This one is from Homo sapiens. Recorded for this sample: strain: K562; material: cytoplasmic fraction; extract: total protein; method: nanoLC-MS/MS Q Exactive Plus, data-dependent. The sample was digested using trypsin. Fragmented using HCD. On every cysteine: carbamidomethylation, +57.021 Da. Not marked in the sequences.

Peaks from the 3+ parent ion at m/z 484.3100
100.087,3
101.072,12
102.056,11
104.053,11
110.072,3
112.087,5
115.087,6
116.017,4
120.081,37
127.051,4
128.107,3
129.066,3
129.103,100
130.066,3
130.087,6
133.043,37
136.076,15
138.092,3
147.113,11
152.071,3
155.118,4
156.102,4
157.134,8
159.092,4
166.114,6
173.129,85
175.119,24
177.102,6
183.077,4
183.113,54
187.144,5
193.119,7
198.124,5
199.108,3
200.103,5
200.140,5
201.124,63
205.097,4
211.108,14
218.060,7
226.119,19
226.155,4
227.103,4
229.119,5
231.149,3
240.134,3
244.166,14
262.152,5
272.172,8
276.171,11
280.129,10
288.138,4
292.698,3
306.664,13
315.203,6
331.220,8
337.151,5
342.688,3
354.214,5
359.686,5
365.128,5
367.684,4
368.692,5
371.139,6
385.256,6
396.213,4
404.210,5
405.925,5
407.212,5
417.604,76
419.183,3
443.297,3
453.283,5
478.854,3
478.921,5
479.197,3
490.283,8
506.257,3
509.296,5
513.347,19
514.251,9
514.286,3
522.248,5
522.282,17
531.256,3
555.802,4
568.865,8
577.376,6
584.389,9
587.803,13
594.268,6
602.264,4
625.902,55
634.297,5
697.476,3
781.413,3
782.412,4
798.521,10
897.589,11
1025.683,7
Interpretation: TVPQKVTIAKIPR 99%
Formula: C66H119N19O17; Calculated monoisotopic mass: 1449.9031 Da; Matched intensity: 43%; Protein: Density-regulated protein (DENR, O43583); Protein's organism: Homo sapiens; Neutral mass: 1449.908 Da
Interpreted peaks: 173.129 a2 | 417.604 y11+++ | 201.124 b2 | 625.902 y11++ | 183.113 b2-H2O | 175.119 y1 | 513.347 y4 | 101.072 imm Q | 897.589 y8 | 798.521 y7 | 584.389 y5 | 272.172 y2 | 568.865 y10-NH3++ | 1025.683 y9 | 385.256 y3 | 577.376 y10++ | 354.214 int PQK | 112.087 imm R-NH3 | 453.283 int VPQK | 292.698 y5++ | 697.476 y6